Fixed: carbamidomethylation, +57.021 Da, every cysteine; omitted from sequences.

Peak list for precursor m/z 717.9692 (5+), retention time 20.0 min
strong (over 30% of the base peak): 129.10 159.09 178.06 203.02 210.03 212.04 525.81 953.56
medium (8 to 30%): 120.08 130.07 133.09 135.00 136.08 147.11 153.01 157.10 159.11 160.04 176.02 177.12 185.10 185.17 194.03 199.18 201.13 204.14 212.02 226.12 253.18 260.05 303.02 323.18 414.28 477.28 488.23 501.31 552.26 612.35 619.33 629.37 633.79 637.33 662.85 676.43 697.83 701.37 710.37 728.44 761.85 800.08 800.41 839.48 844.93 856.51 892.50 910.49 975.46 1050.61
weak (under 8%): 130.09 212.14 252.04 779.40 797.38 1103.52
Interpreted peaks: 147.11 y1, 204.14 y2, 159.11 y3++, 414.28 y4, 501.31 y5, 629.37 y6, 728.44 y7, 856.51 y8, 953.56 y9, 477.28 y9++, 1050.61 y10, 525.81 y10++, 185.10 b2, 975.46 b9, 488.23 b9++, 1103.52 b10, 552.26 b10++, 633.79 b11++, 697.83 b12++, 761.85 b13++, 797.38 b14++, 129.10 y1-H2O, 130.09 y1-NH3, 612.35 y6-NH3, 839.48 y8-NH3, 157.10 a2, 226.12 int. PQ, 323.18 int. PPQ, 120.08 imm(F), 136.08 imm(Y), 159.09 imm(W)
Potential peptides:
- SPPHHSGFQQYQQADASKQLWNPPQVQSPLGK: 0.90
Modifications: none; Formula: C160H237N47O48; Precursor mass error: +15.2 ppm; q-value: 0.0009; Protein match: Nonsense-mediated mRNA decay factor SMG7 (Smg7, Q5RJH6); Residues: 732-763; Stretches of unproven order: S1-P2, P3-Q9, D15-N22

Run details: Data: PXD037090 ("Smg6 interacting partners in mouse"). Organism of origin: Mus musculus. Sample details: material: testis lysate; treatment: immunoprecipitation with anti-SMG7. The enzyme used for digestion was trypsin. Spectra from LTQ Orbitrap Elite, fragmentation method HCD.